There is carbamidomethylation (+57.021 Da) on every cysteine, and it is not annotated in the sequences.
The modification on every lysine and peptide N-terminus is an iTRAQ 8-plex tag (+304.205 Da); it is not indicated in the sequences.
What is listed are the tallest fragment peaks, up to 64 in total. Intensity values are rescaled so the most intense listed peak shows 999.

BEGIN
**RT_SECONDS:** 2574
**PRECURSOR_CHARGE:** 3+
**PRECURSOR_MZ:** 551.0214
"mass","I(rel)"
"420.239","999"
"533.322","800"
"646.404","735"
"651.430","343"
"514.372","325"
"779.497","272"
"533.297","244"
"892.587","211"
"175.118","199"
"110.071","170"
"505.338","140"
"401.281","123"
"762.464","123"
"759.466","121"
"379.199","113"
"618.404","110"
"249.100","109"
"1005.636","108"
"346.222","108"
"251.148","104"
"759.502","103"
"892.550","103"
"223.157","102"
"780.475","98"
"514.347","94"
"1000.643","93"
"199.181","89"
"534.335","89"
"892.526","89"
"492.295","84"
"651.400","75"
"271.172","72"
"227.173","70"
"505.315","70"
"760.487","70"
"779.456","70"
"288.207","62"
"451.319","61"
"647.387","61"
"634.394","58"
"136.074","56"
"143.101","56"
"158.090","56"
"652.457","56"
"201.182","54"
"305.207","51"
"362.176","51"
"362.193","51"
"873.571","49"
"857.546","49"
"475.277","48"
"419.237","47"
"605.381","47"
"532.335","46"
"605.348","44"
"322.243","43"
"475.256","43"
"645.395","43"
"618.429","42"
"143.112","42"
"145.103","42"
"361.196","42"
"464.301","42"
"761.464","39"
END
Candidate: DLLILQHLLLR
Match probability: 99%
Modifications: only the fixed ones; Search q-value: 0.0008; Species: Felis catus; Stretches of unproven order: none
Fragment annotation:
110.071  immonium H
158.090  y1-NH3
175.118  y1
223.157  HL-CO internal
251.148  HL internal
271.172  y2-NH3
288.207  y2
401.281  y3
420.239  b1
492.295  ILQH internal
505.338  a2
514.372  y4
533.322  b2
618.404  a3
634.394  y5-NH3
646.404  b3
651.430  y5
759.502  b4
762.464  y6-NH3
779.497  y6
892.587  y7
1000.643  b6

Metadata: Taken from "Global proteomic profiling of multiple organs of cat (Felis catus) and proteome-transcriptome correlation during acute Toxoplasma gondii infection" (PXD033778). Source species: Felis catus. Experimental condition: time: 7 days post-infection. Peptides were generated by digestion with trypsin. Measured on TripleTOF 5600.